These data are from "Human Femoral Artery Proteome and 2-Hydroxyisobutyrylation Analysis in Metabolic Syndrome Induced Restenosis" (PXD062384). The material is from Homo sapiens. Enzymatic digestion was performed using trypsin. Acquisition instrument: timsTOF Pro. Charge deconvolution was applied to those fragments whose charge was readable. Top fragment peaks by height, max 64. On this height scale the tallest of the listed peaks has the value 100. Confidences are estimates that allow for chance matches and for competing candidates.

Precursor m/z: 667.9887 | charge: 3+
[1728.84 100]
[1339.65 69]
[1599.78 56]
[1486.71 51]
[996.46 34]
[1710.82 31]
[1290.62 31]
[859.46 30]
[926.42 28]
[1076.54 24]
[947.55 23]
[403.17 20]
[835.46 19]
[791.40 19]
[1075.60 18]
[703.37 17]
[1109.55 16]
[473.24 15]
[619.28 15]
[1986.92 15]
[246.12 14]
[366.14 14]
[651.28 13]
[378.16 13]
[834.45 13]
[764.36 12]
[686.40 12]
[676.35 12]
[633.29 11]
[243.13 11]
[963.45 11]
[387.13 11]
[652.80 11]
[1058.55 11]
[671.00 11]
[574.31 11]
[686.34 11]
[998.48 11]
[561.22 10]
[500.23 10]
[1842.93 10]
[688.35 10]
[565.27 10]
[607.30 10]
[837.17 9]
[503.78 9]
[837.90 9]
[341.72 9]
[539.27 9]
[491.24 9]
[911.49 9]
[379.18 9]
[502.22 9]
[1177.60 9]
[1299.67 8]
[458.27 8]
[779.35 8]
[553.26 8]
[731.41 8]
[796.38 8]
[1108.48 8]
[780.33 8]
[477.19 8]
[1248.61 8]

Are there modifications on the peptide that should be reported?
Affirmative: carbamidomethylation on C1.

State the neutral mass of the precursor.
2000.944 Da, found by subtracting 1.00728 from the m/z and multiplying the difference by 3.

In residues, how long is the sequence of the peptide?
The peptide is 16 residues long.

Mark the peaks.
553.26: y4, 796.38: y6, 996.46: y8, 1109.55: y9, 1339.65: y11, 1486.71: y12, 1599.78: y13, 1728.84: y14, 403.17: b3, 764.36: b6, 779.35: y6-NH3, 791.40: y13-H2O 2+, 1710.82: y14-H2O, 837.90: b14-H2O 2+, 246.12: a2, 502.22: int. EDKE

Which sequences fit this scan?
  C[+57.0215]LELFTELAEDKENYK [0.99]

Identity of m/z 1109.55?
That peak, m/z 1109.55, is y9: the last 9 residues (LAEDKENYK), charge 1+.

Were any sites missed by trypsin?
1 left uncut: after K12.

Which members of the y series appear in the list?
y4, y6, y8, y9, y11, y12, y13 and y14.

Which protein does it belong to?
Heat shock protein HSP 90-alpha (HSP90AA1, P07900), residues 420 to 435.